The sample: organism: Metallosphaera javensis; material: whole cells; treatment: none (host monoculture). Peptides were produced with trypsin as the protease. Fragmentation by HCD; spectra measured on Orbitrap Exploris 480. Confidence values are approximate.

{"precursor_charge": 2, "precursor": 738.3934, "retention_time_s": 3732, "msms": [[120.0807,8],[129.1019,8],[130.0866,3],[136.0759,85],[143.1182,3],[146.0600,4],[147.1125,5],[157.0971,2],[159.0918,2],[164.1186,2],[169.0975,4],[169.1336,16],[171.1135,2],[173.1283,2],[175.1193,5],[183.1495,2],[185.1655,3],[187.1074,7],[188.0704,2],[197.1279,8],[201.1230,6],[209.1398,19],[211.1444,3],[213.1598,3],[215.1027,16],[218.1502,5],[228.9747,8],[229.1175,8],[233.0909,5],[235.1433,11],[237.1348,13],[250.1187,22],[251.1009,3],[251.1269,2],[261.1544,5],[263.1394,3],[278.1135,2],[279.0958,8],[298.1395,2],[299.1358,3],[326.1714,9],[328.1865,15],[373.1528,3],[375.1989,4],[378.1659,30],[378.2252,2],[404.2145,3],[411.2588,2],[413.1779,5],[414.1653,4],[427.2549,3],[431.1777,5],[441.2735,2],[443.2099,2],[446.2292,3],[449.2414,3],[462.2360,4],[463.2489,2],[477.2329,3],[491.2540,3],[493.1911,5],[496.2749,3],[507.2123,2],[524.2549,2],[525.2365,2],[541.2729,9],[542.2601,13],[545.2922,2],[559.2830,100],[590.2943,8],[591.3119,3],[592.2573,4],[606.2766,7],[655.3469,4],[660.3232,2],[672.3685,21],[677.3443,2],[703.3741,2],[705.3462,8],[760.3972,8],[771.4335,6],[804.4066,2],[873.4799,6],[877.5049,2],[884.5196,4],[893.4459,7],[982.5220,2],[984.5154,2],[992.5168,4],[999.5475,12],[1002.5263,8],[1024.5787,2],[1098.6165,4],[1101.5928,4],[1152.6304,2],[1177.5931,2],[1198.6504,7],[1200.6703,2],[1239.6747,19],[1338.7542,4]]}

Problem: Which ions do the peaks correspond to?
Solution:
- 147.1125: y1 +K
- 261.1544: y2 +N
- 375.1989: y3 +N
- 462.2360: y4 +S
- 559.2830: y5 +P
- 672.3685: y6 +I
- 771.4335: y7 +V
- 884.5196: y8 +L
- 999.5475: y9 +D
- 1098.6165: y10 +V
- 215.1027: b2 +VD
- 378.1659: b3 +Y
- 477.2329: b4 +V
- 592.2573: b5 +D
- 705.3462: b6 +L
- 804.4066: b7 +V
- 1101.5928: b10 +IPS
- 129.1019: y1-H2O
- 130.0866: y1-NH3
- 541.2729: y5-H2O
- 542.2601: y5-NH3
- 655.3469: y6-NH3
- 982.5220: y9-NH3
- 187.1074: a2
- 449.2414: a4
- 183.1495: internal IP-CO
- 185.1655: internal LV-CO
- 201.1230: internal DL-CO
- 211.1444: internal IP
- 213.1598: internal LV
- 229.1175: internal DL
- 235.1433: internal YV-CO
- 251.1009: internal DY-CO
- 263.1394: internal YV
- 279.0958: internal DY
- 299.1358: internal PSN
- 328.1865: internal VDL
- 413.1779: internal PSNN
- 427.2549: internal VDLV
- 441.2735: internal DLVI
- 493.1911: internal DYVD
- 136.0759: imm(Y)

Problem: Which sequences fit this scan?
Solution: VDYVDLVIPSNNK (99%)